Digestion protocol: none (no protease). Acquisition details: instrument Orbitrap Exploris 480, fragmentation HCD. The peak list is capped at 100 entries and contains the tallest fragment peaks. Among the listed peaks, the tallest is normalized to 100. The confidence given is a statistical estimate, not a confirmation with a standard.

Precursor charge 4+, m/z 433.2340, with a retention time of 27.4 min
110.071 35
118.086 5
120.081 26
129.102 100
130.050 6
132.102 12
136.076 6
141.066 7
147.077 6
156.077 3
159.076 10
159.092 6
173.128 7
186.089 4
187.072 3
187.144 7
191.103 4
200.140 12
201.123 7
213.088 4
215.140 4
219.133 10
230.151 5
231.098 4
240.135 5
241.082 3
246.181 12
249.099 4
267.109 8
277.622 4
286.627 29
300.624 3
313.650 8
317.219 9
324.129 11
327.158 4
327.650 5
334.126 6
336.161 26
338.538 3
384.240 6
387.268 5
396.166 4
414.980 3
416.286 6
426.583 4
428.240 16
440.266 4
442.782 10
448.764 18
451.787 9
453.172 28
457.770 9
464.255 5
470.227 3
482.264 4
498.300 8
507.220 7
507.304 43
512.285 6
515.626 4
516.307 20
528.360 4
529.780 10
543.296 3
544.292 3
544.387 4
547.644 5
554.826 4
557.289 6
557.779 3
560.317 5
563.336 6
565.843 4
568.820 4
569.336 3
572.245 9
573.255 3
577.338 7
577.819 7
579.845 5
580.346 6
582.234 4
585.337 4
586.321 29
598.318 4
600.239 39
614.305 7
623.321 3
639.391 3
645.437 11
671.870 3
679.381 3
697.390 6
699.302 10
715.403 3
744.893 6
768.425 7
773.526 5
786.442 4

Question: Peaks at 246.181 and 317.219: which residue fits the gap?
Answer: Peak-to-peak difference 71.038; matches alanine (A), residue mass 71.037.

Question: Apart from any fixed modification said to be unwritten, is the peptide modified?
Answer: No, none to report.

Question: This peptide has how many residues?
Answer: Peptide length = 15 residues.

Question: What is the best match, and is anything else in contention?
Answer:
1. GEHEFVEEKTKVAKV | 0.99

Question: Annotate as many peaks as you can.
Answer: 507.304 y9-H2O++ | 600.239 b5 | 110.071 Imm-H | 453.172 b4 | 120.081 Imm-F | 516.307 y9++ | 246.181 y2 | 324.129 b3 | 645.437 y6 | 699.302 b6 | 442.782 y8-H2O++ | 159.076 a2 | 572.245 a5 | 317.219 y3 | 451.787 y8++ | 416.286 y4 | 118.086 y1 | 387.268 y7++ | 773.526 y7 | 565.843 y10++ | 582.234 b5-H2O | 426.583 y11+++ | 544.387 y5 | 187.072 b2 | 300.624 b5++

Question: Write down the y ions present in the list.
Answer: y1, y2, y3, y4, y5, y6, y7, y8, y9, y10 and y11.

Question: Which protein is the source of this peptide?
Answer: SUMO-activating enzyme subunit 1 (SAE1, Q9UBE0, Homo sapiens), residues 170 to 184.